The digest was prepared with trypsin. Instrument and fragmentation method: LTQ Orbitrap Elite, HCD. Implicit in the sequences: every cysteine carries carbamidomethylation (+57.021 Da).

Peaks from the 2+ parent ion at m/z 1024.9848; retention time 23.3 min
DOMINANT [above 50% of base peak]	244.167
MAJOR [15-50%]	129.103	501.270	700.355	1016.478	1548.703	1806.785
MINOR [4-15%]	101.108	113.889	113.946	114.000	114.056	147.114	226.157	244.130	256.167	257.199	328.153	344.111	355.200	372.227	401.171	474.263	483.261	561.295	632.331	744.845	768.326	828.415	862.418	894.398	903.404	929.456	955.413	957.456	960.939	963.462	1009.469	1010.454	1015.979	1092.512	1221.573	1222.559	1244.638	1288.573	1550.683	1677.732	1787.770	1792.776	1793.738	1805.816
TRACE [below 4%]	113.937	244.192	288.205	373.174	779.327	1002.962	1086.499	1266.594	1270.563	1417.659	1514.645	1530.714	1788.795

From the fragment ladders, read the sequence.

Neutral precursor mass: 2047.955 Da, from m/z 1024.9848 at charge 2+.

Starting from water plus a proton (19.018), the y series reads from the C-terminus:
y1 147.114: +128.096 = K
y2 244.167: +97.053 = P
y4 474.263: +230.096 = a mass that would fit E + T, or M + V
y5 561.295: +87.032 = S
y6 632.331: +71.036 = A
y8 862.418: +230.087 = a mass that would fit E + T
y9 963.462: +101.044 = T
y10 1092.512: +129.050 = E
y11 1221.573: +129.061 = E
y? 1548.703: +327.130 = a gap of unknown composition
y? 1677.732: +129.029 = E
y? 1792.776: +115.044 = D
MH+ - last y ion: 256.19 = tentatively K + K

b ions read from the N-terminal end; the starting point is a proton (1.007):
b2 257.199: +256.192 = tentatively K + K
b3 372.227: +115.028 = D
b4 501.270: +129.043 = E
b? 828.415: +327.145 = a gap of unknown composition
b? 957.456: +129.041 = E
b? 1086.499: +129.043 = E
b? 1805.816: +719.317 = a gap of unknown composition
What remains between the final b ion and the whole peptide (MH+, less water)? 225.14 = a mass that would fit K + P

The steps fix <256.192>DE<327.145>EET<230.087>AS<230.096>PK, where a mass stands for residues that they leave open.

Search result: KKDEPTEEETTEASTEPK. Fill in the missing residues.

256.192: KK, 256.190 by calculation
327.145: PTE, 327.143 by calculation
230.087: TE, 230.090 by calculation
230.096: TE, 230.090 by calculation
The whole peptide comes to 2047.943 Da, against 2047.955 measured.

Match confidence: 0.99
Peak labels: 147.11 y1+, 244.17 y2+, 474.26 y4+, 561.30 y5+, 632.33 y6+, 862.42 y8+, 963.46 y9+, 1092.51 y10+, 1221.57 y11+, 1548.70 y14+, 1677.73 y15+, 1792.78 y16+, 960.94 y17++, 257.20 b2+, 372.23 b3+, 501.27 b4+, 828.42 b7+, 957.46 b8+, 1086.50 b9+, 1417.66 b12+, 744.85 b13++, 1805.82 b16+, 903.40 b16++, 129.10 y1-H2O+, 226.16 y2-H2O+, 1530.71 y14-H2O+, 355.20 b3-NH3+, 483.26 b4-H2O+, 1787.77 b16-H2O+, 1788.80 b16-NH3+, 894.40 b16-H2O++, 101.11 a1+, 1015.98 prec-H2O++, 1016.48 prec-NH3++, 244.13 int KD, 328.15 int EPT, 373.17 int KDE